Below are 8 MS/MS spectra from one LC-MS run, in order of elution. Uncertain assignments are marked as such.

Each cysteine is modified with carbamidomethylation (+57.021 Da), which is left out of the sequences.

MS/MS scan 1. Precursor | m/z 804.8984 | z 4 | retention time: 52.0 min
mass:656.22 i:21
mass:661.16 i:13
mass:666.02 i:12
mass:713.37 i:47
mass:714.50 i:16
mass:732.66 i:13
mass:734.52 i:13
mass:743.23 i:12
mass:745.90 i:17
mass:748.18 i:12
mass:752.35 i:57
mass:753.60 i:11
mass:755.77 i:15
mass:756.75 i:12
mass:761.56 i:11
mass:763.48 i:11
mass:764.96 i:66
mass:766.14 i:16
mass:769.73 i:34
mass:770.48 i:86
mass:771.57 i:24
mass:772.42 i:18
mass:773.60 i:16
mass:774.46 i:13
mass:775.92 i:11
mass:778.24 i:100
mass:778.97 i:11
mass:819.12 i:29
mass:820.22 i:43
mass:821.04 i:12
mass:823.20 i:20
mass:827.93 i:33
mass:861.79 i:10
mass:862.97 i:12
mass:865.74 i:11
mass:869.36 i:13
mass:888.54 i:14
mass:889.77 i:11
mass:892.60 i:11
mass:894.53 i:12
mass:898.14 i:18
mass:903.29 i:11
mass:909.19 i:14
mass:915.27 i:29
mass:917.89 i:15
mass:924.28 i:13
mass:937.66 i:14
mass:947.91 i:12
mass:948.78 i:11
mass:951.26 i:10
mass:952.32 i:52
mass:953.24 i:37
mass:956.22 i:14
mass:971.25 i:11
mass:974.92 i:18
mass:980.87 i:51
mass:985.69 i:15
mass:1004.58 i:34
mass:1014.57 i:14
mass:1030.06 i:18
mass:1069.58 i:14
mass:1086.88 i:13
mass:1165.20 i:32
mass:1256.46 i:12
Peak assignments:
  713.37 y(6)
  770.48 y(7)
  869.36 y(8)
  764.96 y(23)+++
  1030.06 b(22)++
  1165.20 b(26)-H2O++
  714.50 y(6) isotope
  771.57 y(7) isotope
Match: SSPGGSPVSPAPPLTDHSDGNTGGSSVGPQLLSR isolated at M+1 (0.90)
Protein match: Inactive tyrosine-protein kinase PRAG1 (Prag1, Q571I4)
Location: 531-564
Taxon: Mus musculus
Order not fixed by the main ion series: S1-A11, P12-T22, G23-S26, P29-R34

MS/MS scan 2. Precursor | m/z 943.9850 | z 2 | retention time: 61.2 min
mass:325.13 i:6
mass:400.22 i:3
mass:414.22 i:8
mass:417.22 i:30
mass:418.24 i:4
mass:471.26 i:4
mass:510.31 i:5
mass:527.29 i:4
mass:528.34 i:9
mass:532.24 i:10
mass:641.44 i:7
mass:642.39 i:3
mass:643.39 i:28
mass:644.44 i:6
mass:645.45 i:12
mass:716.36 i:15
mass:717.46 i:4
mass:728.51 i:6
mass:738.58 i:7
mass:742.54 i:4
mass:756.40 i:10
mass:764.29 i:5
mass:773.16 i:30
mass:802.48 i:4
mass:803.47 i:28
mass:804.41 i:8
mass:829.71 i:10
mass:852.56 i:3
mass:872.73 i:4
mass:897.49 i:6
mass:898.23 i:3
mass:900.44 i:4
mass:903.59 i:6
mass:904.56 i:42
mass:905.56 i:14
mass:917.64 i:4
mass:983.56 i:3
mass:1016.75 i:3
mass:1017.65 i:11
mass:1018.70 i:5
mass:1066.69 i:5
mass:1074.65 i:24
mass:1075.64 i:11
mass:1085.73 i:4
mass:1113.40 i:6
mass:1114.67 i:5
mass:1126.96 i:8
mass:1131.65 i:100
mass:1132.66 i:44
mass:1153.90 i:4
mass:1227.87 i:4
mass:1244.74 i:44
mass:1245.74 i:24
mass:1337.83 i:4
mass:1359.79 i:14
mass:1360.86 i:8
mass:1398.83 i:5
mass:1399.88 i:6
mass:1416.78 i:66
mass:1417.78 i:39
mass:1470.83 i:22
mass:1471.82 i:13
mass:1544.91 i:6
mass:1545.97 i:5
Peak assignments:
  417.22 y(3)
  532.24 y(4)
  645.45 y(5)
  716.36 y(6)
  803.47 y(7)
  904.56 y(8)
  1017.65 y(9)
  1074.65 y(10)
  1131.65 y(11)
  1244.74 y(12)
  1359.79 y(13)
  1416.78 y(14)
  1544.91 y(15)
  773.16 y(15)++
  829.71 y(16)++
  471.26 b(5)
  528.34 b(6)
  643.39 b(7)
  756.40 b(8)
  983.56 b(11)
  1470.83 b(16)
  400.22 y(3)-NH3
  1114.67 y(11)-NH3
  1398.83 y(14)-H2O
  325.13 b(4)-H2O
  510.31 b(6)-H2O
  738.58 b(8)-H2O
  852.56 b(10)-H2O
  1066.69 b(12)-H2O
  1337.83 b(15)-H2O
  728.51 a(8)
  418.24 y(3) isotope
  644.44 b(7) isotope
  717.46 y(6) isotope
  804.41 y(7) isotope
  905.56 y(8) isotope
  1018.70 y(9) isotope
  1075.64 y(10) isotope
  1132.66 y(11) isotope
  1245.74 y(12) isotope
  1360.86 y(13) isotope
  1417.78 y(14) isotope
  1471.82 b(16) isotope
  1545.97 y(15) isotope
Match: [Formyl]-GGSLKGDIGGLTSALDNQR (0.80); or GGS[Formyl]LKGDIGGLTSALDNQR (0.05)
Same sequence; the site is what is uncertain.
Protein match: Voltage-dependent R-type calcium channel subunit alpha-1E (Cacna1e, Q61290)
Location: 854-872
Taxon: Mus musculus

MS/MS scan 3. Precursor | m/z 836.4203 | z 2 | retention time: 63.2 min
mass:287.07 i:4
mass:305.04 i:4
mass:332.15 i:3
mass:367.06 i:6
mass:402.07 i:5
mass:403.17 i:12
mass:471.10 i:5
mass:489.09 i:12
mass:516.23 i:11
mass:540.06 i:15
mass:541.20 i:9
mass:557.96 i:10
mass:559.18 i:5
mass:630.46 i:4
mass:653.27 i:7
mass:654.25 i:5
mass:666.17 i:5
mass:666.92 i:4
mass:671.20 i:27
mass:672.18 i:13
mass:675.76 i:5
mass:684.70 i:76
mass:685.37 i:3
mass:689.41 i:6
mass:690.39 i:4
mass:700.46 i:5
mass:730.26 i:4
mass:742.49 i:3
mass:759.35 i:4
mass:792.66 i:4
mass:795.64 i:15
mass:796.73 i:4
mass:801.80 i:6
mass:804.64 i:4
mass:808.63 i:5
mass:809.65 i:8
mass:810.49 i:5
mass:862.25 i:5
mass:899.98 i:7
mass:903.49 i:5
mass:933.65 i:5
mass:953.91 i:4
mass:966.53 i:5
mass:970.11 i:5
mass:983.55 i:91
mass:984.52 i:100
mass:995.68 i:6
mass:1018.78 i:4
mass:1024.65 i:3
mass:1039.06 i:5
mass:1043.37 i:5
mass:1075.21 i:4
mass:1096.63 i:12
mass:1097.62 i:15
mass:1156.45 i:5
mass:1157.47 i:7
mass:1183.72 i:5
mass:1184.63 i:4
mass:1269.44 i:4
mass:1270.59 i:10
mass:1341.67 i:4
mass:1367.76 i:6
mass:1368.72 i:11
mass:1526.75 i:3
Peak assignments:
  332.15 y(3)
  403.17 y(4)
  516.23 y(5)
  983.55 y(9)
  1096.63 y(10)
  1183.72 y(11)
  1270.59 y(12)
  1367.76 y(13)
  684.70 y(13)++
  305.04 b(2)
  402.07 b(3)
  489.09 b(4)
  1043.37 b(9)
  1156.45 b(10)
  1269.44 b(11)
  966.53 y(9)-NH3
  540.06 y(10)-H2O++
  287.07 b(2)-H2O
  471.10 b(4)-H2O
  671.20 b(6)-H2O
  672.18 b(6)-H2O isotope
  1184.63 y(11) isotope
Match: [Formyl]-M[Oxidation]EPSSLPQEIIANAK (0.90)
Protein match: Voltage-dependent R-type calcium channel subunit alpha-1E (Cacna1e, Q61290)
Location: 1905-1919
Taxon: Mus musculus
Order not fixed by the main ion series: M1-E2, P7-E9, N13-K15

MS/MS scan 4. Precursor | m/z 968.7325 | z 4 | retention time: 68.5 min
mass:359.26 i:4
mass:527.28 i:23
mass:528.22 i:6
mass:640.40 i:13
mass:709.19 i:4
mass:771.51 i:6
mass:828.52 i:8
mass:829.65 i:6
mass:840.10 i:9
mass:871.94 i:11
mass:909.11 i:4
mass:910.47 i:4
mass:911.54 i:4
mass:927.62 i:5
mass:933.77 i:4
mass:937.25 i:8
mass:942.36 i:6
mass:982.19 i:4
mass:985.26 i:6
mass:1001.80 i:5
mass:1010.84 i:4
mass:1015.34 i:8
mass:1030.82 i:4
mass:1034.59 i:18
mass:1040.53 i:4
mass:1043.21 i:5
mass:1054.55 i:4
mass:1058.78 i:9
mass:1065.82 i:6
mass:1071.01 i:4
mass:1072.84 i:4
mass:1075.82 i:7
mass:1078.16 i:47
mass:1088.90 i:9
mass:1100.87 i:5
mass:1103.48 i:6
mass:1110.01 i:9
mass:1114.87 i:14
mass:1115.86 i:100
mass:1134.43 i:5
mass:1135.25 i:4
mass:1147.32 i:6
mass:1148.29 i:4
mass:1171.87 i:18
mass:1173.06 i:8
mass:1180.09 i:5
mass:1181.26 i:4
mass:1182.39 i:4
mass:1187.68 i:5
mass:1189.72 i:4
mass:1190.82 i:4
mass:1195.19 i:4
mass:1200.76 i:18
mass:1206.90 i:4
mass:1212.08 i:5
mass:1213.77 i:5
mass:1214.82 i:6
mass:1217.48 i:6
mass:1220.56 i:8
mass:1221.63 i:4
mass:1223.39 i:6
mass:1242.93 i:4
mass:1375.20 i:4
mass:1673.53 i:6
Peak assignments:
  359.26 y(3)
  527.28 y(5)
  640.40 y(6)
  771.51 y(7)
  828.52 y(8)
  927.62 y(9)
  1001.80 b(17)++
  1114.87 b(19)++
  1214.82 b(21)++
  871.94 b(23)+++
  1034.59 b(28)+++
  1078.16 b(29)+++
  1200.76 b(33)+++
  1110.01 b(30)-H2O+++ or b(30)-NH3+++
  1171.87 b(32)+++ or y(11)
  528.22 y(5) isotope
Match: HVLALPDEEAWRPQQCALLEANASDEVGMLPASPR isolated at M+1 (0.80)

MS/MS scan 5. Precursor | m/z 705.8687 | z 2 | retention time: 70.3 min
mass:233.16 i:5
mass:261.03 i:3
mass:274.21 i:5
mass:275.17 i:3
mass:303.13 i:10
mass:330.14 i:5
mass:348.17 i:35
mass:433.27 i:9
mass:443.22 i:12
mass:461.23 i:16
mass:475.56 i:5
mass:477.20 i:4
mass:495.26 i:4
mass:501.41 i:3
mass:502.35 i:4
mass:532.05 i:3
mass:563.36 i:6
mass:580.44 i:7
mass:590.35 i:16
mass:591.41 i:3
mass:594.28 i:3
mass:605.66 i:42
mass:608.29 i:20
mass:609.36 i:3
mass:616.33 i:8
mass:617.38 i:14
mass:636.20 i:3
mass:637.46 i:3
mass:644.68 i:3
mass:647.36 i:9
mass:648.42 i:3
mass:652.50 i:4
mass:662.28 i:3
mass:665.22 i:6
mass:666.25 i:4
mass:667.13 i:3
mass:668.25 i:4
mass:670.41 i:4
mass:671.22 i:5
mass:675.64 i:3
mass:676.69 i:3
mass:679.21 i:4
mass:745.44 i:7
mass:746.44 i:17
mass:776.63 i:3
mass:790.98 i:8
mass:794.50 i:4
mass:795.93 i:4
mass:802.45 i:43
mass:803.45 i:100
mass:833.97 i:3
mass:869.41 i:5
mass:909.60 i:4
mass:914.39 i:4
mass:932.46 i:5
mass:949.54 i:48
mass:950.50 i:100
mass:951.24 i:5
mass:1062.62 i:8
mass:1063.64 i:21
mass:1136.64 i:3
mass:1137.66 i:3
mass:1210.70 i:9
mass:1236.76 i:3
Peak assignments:
  274.21 y(2)
  502.35 y(4)
  617.38 y(5)
  746.44 y(6)
  803.45 y(7)
  950.50 y(8)
  1063.64 y(9)
  1210.70 y(10)
  605.66 y(10)++
  348.17 b(3)
  461.23 b(4)
  608.29 b(5)
  794.50 b(7)
  909.60 b(8)
  1236.76 b(11)
  932.46 y(8)-H2O
  330.14 b(3)-H2O
  443.22 b(4)-H2O
  590.35 b(5)-H2O
  647.36 b(6)-H2O
  433.27 a(4)
  580.44 a(5)
  591.41 b(5)-H2O isotope
  609.36 b(5) isotope
  648.42 b(6)-H2O isotope
Match: SLFIFGEDN[Deamidated]IVR (0.95)
Order not fixed by the main ion series: S1-L2, N9-I10

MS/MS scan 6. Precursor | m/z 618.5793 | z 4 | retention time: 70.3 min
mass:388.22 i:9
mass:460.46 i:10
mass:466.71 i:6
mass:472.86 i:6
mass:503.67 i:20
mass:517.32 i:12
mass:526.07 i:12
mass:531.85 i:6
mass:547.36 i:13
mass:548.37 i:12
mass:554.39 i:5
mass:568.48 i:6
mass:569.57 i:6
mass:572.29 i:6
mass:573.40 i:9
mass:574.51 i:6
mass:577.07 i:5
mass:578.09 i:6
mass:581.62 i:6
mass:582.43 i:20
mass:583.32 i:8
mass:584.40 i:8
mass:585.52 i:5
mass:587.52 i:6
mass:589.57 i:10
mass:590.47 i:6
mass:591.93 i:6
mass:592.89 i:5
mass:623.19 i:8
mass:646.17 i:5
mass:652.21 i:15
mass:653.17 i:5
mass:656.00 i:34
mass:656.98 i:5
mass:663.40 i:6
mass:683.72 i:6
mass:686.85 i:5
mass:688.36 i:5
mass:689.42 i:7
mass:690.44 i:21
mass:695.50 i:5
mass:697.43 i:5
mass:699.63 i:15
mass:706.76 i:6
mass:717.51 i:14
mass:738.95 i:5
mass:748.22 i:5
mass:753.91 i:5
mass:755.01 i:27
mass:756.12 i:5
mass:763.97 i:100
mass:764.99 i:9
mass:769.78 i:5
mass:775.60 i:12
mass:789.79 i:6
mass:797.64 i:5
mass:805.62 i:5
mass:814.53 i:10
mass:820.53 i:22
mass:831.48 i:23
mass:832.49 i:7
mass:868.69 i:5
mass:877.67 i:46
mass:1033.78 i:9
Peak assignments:
  388.22 y(3)
  517.32 y(4)
  717.51 y(6)
  831.48 y(7)
  526.07 b(10)++
  582.43 b(11)++
  656.00 b(12)++
  699.63 b(13)++
  763.97 b(14)++
  547.36 b(15)+++
  877.67 b(16)++
  814.53 y(7)-NH3
  573.40 b(11)-H2O++
  755.01 b(14)-H2O++
  652.21 b(6) or b(18)+++
  690.44 b(13)-H2O++ or y(18)+++
  775.60 b(21)+++ or y(21)-H2O+++
  820.53 b(15)++ or a(8)
  832.49 y(7) isotope
Match: KGESLHPVSDLFSELNISEIQK isolated at M+1 (0.99)
Order not fixed by the main ion series: K1-D10, I17-S18, I20-K22

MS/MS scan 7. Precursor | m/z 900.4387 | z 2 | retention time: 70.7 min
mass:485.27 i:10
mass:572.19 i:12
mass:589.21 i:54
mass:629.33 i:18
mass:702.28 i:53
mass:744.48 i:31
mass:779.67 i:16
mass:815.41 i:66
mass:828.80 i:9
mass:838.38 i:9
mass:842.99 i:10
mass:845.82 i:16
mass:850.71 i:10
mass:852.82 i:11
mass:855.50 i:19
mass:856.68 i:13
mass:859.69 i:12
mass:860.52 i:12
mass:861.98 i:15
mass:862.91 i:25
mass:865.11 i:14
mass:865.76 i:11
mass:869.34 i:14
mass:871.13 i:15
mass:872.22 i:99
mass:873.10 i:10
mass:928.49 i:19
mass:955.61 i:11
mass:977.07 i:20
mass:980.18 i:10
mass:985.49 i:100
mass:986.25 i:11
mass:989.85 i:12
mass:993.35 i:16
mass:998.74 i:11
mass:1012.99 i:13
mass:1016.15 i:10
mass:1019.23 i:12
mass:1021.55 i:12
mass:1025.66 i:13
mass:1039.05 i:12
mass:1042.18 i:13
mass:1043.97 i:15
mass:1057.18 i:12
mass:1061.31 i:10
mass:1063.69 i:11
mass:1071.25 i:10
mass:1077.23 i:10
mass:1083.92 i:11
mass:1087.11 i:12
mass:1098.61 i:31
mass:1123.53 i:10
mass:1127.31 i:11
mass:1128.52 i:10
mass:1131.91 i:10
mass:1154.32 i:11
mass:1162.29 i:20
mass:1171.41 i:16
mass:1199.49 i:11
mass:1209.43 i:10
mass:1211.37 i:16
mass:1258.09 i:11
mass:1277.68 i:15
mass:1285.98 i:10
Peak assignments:
  485.27 y(3)
  629.33 y(5)
  744.48 y(6)
  872.22 y(7)
  985.49 y(8)
  1098.61 y(9)
  589.21 b(5)
  702.28 b(6)
  815.41 b(7)
  928.49 b(8)
  572.19 b(5)-NH3
  873.10 y(7) isotope
Match: [Formyl]-M[Oxidation]IDQGLILQDGSYFR (0.90)
Order not fixed by the main ion series: M1-G5, G11-S12, Y13-R15

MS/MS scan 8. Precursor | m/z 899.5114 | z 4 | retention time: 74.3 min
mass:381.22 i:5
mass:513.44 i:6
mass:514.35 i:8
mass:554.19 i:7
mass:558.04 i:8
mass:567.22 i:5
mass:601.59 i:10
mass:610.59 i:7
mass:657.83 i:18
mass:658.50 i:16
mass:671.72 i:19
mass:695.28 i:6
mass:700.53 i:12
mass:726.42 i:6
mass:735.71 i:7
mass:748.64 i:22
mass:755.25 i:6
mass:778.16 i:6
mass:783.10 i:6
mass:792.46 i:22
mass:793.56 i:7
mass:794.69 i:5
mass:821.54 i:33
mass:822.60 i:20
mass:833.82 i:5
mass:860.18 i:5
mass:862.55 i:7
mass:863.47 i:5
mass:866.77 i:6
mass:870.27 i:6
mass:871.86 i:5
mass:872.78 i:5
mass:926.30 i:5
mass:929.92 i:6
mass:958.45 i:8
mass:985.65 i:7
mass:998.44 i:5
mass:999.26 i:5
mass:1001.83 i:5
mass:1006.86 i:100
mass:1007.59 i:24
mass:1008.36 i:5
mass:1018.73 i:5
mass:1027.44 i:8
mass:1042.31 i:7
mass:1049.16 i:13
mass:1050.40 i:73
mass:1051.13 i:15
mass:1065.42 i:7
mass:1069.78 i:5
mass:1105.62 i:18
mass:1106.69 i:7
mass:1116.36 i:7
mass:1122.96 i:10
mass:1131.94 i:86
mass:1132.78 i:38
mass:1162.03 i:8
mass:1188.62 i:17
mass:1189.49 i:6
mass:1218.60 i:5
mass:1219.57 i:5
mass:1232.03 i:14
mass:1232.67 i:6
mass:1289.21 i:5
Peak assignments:
  513.44 y(4)
  958.45 y(17)++
  1006.86 y(18)++
  671.72 y(18)+++
  1050.40 y(19)++
  700.53 y(19)+++
  1131.94 y(20)++
  1188.62 y(21)++
  1232.03 y(22)++
  514.35 b(4)
  821.54 b(7)
  748.64 b(13)++
  1122.96 y(20)-H2O++
  601.59 b(11)-H2O++
  822.60 b(7) isotope
Match: REDLPPLPTLSLYSPGLQQLAHLLLEADPIKR isolated at M+1 (0.85)
Order not fixed by the main ion series: R1-L4, P5-L7, P8-L10, G16-D28, P29-R32

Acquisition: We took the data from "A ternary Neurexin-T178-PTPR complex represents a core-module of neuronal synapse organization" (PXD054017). The study covers Mus musculus and Rattus norvegicus. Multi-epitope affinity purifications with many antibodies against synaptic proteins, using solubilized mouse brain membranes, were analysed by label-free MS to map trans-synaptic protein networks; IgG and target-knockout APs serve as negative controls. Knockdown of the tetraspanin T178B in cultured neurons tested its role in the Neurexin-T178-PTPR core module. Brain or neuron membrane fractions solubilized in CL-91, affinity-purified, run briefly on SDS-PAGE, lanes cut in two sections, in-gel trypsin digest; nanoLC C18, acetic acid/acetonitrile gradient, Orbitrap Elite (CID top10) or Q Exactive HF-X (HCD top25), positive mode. Sample conditions: material: brain membrane fraction; treatment: affinity purification with anti-CAC1E; method: Orbitrap Elite, CID top10. Protease for the digest: trypsin. Method used for fragmentation: CID. Fragments were measured at unit resolution, so match them within 0.5 m/z.